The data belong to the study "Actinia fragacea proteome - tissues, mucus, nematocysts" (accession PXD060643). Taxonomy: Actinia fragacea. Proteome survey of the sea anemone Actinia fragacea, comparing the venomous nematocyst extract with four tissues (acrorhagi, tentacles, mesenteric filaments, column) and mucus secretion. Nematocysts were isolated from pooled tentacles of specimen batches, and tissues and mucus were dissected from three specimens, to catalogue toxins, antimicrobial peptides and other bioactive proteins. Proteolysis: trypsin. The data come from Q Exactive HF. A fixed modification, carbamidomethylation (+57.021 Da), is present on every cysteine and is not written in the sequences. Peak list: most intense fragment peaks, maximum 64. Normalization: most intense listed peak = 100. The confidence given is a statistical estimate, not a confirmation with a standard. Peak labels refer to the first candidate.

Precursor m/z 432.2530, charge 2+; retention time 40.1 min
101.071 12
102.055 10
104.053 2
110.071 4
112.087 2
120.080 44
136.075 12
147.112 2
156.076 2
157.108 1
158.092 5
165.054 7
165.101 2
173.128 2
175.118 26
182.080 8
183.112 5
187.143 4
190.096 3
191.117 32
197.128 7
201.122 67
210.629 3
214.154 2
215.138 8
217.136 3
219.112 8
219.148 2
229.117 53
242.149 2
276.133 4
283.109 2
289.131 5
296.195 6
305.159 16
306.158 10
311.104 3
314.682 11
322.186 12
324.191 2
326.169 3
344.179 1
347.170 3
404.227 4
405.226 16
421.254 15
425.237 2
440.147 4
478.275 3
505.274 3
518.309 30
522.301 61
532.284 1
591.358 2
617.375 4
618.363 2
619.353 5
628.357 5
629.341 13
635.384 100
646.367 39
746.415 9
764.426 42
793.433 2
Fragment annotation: y1 +R = 175.118 | y2 +F = 322.186 | y3 +V = 421.254 | y4 +T = 522.301 | y5 +I = 635.384 | y6 +E = 764.426 | b2 +VE = 229.117 | y1-18 = 157.108 | y1-17 = 158.092 | y2-17 = 305.159 | y3-17 = 404.227 | y4-17 = 505.274 | y5-18 = 617.375 | y5-17 = 618.363 | y6-18 = 746.415 | b3-18 = 324.191 | b4-18 = 425.237 | a2 = 201.122 | int(IT-28) = 187.143 | int(IT-18) = 197.128 | int(IT) = 215.138 | int(EIT-18) = 326.169 | int(EIT) = 344.179 | imm. E = 102.055 | imm. R-17 = 112.087 | imm. F = 120.080
Peptide call: VEITVFR, probability 0.99
PTMs: none
Theoretical neutral mass: 862.4913 Da
Error: +0.2 ppm
Observed mass: 862.491 Da
Order taken from the database: none
Probably co-isolated: AFQLVMR, charge 2, m/z 432.74; its peaks: b2 = 219.112 | y2 = 306.158 | b3 = 347.170 | y3 = 405.226 | y4 = 518.309 | y5 = 646.367 | y6 = 793.433